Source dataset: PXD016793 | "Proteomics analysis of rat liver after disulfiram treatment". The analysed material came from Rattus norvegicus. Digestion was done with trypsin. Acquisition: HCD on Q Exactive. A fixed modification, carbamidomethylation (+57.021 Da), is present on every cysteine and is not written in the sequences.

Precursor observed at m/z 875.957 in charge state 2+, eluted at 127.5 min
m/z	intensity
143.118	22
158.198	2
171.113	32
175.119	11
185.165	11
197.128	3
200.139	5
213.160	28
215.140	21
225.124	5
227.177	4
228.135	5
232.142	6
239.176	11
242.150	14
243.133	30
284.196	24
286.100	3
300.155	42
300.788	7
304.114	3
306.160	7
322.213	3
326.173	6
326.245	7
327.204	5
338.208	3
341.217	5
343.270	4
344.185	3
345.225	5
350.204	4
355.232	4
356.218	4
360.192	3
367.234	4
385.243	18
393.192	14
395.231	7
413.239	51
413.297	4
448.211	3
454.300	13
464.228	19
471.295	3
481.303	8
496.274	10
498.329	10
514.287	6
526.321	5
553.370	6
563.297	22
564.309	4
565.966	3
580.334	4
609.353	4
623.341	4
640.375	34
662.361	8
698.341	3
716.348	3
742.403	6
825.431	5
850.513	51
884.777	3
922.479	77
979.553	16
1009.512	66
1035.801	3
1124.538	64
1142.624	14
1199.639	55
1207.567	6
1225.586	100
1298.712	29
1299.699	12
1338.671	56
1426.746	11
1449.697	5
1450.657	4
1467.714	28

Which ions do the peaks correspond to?
175.119 (y_1) | 306.160 (y_2) | 393.192 (y_3) | 464.228 (y_4) | 563.297 (y_5) | 662.361 (y_6) | 825.431 (y_7) | 922.479 (y_8) | 1009.512 (y_9) | 1124.538 (y_10) | 1225.586 (y_11) | 1338.671 (y_12) | 1467.714 (y_13) | 171.113 (b_2) | 284.196 (b_3) | 413.239 (b_4) | 526.321 (b_5) | 742.403 (b_7) | 1207.567 (y_11-H2O) | 1449.697 (y_13-H2O) | 395.231 (b_4-H2O) | 143.118 (a_2) | 385.243 (a_4) | 498.329 (a_5) | 197.128 (internal LT-H2O) | 215.140 (internal LT) | 225.124 (internal IE-H2O) | 243.133 (internal IE) | 300.155 (internal GIE) | 304.114 (internal TDS) | 338.208 (internal IEL-H2O) | 356.218 (internal IEL) | 360.192 (internal PYV)

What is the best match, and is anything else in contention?
IGIELTDSPYVVASMR (prob. 0.99)
Likely also present: VLIQVGYEPLPPTIGR/2 at m/z 876.51, with 213.160 (b_2) | 232.142 (y_2) | 326.245 (b_3) | 345.225 (y_3) | 454.300 (b_4) | 553.370 (b_5) | 640.375 (y_6) | 850.513 (y_8) | 979.553 (y_9) | 1142.624 (y_10) | 1199.639 (y_11) | 1298.712 (y_12)